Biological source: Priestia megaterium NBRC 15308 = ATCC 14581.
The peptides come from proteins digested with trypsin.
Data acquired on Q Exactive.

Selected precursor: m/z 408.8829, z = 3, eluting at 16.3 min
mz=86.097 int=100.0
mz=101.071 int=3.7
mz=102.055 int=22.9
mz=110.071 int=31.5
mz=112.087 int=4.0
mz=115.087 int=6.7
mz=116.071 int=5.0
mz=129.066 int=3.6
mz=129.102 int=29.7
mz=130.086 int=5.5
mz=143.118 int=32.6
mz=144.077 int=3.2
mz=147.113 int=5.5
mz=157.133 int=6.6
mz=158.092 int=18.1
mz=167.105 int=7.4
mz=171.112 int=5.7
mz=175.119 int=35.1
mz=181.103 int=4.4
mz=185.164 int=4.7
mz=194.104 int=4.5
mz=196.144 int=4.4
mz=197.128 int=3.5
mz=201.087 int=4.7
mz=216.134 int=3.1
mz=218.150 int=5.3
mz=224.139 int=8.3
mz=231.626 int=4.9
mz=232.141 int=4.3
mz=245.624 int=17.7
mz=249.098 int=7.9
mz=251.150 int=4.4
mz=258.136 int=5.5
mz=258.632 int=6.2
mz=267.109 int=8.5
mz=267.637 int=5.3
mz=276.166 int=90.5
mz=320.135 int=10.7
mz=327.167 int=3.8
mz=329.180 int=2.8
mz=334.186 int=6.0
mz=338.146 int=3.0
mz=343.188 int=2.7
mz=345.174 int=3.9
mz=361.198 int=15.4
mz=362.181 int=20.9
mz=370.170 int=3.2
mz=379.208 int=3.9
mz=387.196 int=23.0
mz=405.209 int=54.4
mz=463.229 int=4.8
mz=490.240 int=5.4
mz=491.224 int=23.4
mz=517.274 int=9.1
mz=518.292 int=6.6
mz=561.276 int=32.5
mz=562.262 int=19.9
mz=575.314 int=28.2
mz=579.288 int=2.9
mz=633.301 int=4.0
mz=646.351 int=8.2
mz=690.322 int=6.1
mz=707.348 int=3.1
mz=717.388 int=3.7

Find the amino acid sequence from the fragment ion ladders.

A neutral mass of 1223.627 Da follows from the precursor at m/z 408.8829 with charge 3+.

In the y series, reading runs from the C-terminus and begins at water plus a proton (19.018):
y1 175.119: +156.101 = R
y2 276.166: +101.047 = T
y3 405.209: +129.043 = E
y4 518.292: +113.083 = L/I
y5 575.314: +57.022 = G
y6 646.351: +71.037 = A
y7 717.388: +71.037 = A
From the final y ion to the whole peptide (MH+): 507.25 = a stretch that the mass alone does not identify

b series | from N-terminus | start H+ (1.007):
b ion 379.208: +378.201 = a stretch that the mass alone does not identify
b ion 579.288: +200.080 = a gap that may be A + E, or C + P (this step gives no order)
b ion 707.348: +128.060 = a gap that may be Q, or A + G (this step gives no order)

b 379.208 plus y 717.388 differs from the neutral mass plus two protons by 129.05 = E

From these steps alone: [378.201]EAAGLETR. Leu and Ile weigh the same, so both are written L.

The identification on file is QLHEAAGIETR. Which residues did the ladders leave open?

378.201 Da is QLH, whose residues add up to 378.202.
Peptide mass: 1223.626 Da (calculated).

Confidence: near certain, 99%
Matched peaks:
175.119,y1
276.166,y2
405.209,y3
518.292,y4
575.314,y5
646.351,y6
717.388,y7
379.208,b3
579.288,b5
707.348,b7
158.092,y1-NH3
387.196,y3-H2O
194.104,y3-H2O²⁺
224.139,b2-H2O
361.198,b3-H2O
362.181,b3-NH3
181.103,b3-H2O²⁺
490.240,b4-H2O
491.224,b4-NH3
245.624,b4-H2O²⁺
561.276,b5-H2O
562.262,b5-NH3
633.301,b6-NH3
690.322,b7-NH3
345.174,b7-H2O²⁺
101.071,a1
129.066,internal AG
143.118,internal GI-CO
171.112,internal GI
201.087,internal EA
249.098,internal HE-H2O
251.150,internal LH
267.109,internal HE
320.135,internal HEA-H2O
338.146,internal HEA
86.097,Imm-L/I
102.055,Imm-E
110.071,Imm-H
112.087,Imm-R-NH3